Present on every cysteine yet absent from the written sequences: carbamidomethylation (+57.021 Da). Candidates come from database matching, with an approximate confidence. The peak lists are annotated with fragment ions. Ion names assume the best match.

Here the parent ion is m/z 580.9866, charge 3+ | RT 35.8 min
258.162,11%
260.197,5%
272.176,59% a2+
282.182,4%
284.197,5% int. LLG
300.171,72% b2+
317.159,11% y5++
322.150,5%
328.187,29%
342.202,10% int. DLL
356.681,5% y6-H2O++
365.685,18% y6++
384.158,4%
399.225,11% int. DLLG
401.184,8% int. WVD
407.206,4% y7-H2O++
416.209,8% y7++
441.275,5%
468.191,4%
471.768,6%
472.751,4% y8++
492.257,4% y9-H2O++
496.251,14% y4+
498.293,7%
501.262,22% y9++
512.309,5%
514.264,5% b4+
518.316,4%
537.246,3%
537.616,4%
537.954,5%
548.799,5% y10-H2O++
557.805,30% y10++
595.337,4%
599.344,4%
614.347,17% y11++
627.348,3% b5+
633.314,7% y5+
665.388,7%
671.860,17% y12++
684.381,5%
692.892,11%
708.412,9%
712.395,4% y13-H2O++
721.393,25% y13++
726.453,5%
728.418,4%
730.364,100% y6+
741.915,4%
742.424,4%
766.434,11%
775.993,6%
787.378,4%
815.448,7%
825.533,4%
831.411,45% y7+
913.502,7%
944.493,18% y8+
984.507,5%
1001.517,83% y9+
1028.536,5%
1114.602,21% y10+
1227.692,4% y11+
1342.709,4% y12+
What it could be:
* LWVDLLGLTPHGTYR	firm
Calculated monoisotopic mass: 1739.9359 Da
Precursor mass error: +1.2 ppm
Share of listed intensity explained: 76%
Cleavages seen: 10 of 14
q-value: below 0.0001
Measured neutral mass: 1739.938 Da
Looks chimeric with: VIDGSVAADFTYEIIK, charge 3, m/z 580.97; its peaks: y2+ 260.197, b3+ 328.187, y5+ 665.388, y6+ 766.434, y7+ 913.502, y8+ 1028.536

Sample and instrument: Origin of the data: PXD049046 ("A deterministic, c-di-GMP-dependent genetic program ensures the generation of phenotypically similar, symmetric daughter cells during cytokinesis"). The sample comes from Myxococcus xanthus. Recorded for this sample: material: cells; treatment: biotin 100 µM and cephalexin 35 µg/ml; time: 4 h; medium: 1% CTT liquid medium; extract: streptavidin enrichment of biotinylated proteins, on-bead tryptic digest. The protease used was trypsin. Spectra from Orbitrap Exploris 480, fragmentation method HCD.